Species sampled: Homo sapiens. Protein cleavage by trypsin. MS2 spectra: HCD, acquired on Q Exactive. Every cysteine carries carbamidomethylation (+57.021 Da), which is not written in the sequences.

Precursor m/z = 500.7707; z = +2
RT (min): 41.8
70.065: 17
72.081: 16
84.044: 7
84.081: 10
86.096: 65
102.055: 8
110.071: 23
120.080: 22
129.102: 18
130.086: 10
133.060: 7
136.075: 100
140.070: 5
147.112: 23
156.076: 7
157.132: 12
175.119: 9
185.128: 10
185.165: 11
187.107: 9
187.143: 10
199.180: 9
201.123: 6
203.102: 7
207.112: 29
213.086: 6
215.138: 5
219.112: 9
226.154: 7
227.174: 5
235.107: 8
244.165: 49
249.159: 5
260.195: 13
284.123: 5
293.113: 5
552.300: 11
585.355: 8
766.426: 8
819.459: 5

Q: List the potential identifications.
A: YATIYELK
Match probability: 0.95

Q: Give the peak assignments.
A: [(84.044, "imm. E-H2O"), (84.081, "imm. K-NH3"), (86.096, "imm. L/I"), (102.055, "imm. E"), (129.102, "y1-H2O"), (130.086, "y1-NH3"), (136.075, "imm. Y"), (147.112, "y1"), (187.143, "int TI-CO"), (207.112, "a2"), (215.138, "int TI"), (235.107, "b2"), (260.195, "y2"), (293.113, "int YE"), (552.300, "y4"), (766.426, "y6"), (819.459, "y7-H2O")]

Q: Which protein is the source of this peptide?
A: Neutrophil gelatinase-associated lipocalin (LCN2, P80188), residues 72 to 79.

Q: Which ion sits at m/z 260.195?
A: m/z 260.195 is labelled y2, which refers to the last 2 residues (LK), charge 1+.

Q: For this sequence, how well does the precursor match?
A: A theoretical m/z of 500.7711 puts the error at -0.8 ppm.

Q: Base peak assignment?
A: m/z 136.075 represents imm. Y, namely the immonium ion of tyrosine.